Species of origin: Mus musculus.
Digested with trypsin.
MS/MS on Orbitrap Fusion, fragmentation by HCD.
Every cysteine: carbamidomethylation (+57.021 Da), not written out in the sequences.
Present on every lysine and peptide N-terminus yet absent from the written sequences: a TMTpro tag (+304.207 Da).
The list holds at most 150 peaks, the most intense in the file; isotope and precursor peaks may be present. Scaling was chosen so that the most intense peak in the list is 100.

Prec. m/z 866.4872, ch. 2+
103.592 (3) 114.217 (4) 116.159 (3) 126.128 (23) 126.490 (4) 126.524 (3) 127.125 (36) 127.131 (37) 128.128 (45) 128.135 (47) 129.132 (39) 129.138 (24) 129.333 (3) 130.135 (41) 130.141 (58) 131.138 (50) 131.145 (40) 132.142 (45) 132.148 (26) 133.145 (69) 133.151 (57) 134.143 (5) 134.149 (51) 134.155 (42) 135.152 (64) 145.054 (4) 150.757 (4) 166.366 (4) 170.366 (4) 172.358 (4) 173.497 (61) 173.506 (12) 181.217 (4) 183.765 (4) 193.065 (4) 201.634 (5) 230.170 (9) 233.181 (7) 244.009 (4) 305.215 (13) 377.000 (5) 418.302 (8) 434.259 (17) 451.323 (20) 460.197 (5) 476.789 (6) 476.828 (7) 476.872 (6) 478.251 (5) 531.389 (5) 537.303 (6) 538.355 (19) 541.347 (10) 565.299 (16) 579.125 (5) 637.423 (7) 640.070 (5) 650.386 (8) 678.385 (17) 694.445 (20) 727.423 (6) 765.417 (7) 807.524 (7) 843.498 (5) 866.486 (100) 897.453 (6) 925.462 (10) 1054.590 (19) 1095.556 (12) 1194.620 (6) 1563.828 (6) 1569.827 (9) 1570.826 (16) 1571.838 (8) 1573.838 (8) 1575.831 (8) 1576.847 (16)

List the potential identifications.
EMISCLGVSK, very strong, 99%

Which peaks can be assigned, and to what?
126.13: reporter ion, 127.13: reporter ion, 127.13: reporter ion, 128.13: reporter ion, 128.14: reporter ion, 129.13: reporter ion, 129.14: reporter ion, 130.14: reporter ion, 130.14: reporter ion, 131.14: reporter ion, 131.15: reporter ion, 132.14: reporter ion, 132.15: reporter ion, 133.15: reporter ion, 133.15: reporter ion, 134.14: reporter ion, 134.15: reporter ion, 134.16: reporter ion, 135.15: reporter ion, 305.22: tag ion, 434.26: b1, 451.32: y1, 537.30: a2, 538.36: y2, 565.30: b2, 637.42: y3, 650.39: a3, 678.39: b3, 694.45: y4, 765.42: b4, 807.52: y5, 866.49: p(2+), 1054.59: y7, 1095.56: b7, 1194.62: b8

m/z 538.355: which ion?
The peak at m/z 538.355 is the ion y2, which here means the last 2 residues (SK), charge 1+.

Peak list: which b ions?
b1, b2, b3, b4, b7 and b8.